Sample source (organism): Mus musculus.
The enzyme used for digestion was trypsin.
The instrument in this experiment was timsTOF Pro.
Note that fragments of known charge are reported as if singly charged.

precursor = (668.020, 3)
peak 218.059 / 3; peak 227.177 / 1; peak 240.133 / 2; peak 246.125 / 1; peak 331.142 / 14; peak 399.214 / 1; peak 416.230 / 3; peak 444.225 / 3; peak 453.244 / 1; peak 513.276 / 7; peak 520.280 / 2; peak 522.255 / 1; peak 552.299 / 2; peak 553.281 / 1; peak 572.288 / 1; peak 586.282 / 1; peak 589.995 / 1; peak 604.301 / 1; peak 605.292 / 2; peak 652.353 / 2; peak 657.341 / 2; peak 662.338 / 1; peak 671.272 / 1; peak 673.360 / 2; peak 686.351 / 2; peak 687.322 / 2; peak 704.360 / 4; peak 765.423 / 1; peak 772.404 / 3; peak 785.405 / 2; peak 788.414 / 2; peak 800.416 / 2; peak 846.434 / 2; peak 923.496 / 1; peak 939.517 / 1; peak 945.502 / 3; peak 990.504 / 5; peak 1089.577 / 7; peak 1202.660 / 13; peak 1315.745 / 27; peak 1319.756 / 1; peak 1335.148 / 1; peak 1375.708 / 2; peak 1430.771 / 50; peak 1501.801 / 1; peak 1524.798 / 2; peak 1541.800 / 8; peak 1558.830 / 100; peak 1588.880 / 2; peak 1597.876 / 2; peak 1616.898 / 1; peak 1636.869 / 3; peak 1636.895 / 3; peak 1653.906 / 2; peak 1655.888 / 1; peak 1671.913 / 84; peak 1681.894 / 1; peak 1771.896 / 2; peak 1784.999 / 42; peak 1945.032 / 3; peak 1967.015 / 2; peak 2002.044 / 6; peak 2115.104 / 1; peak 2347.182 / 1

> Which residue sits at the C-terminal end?
The residue is arginine (R).

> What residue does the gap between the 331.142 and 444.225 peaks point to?
For a gap of 113.083, the match is leucine or isoleucine (L/I), with residue mass 113.084.

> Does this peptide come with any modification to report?
Yes. Modification list: carbamidomethylation on C2.

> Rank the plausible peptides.
GC[Carbamidomethyl]LLQDLLVSFSRPPGSR, 99%

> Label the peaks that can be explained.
{"b2": 218.059, "int(LL)": 227.177, "b3": 331.142, "a4": 416.230, "b4": 444.225, "y5": 513.276, "b5": 572.288, "y6-NH3": 652.353, "b14-NH3++": 785.405, "y9": 990.504, "y10": 1089.577, "y11": 1202.660, "y12": 1315.745, "y13": 1430.771, "y14-NH3": 1541.800, "y14": 1558.830, "y15-H2O": 1653.906, "y15": 1671.913, "y16": 1784.999, "y17": 1945.032, "p": 2002.044}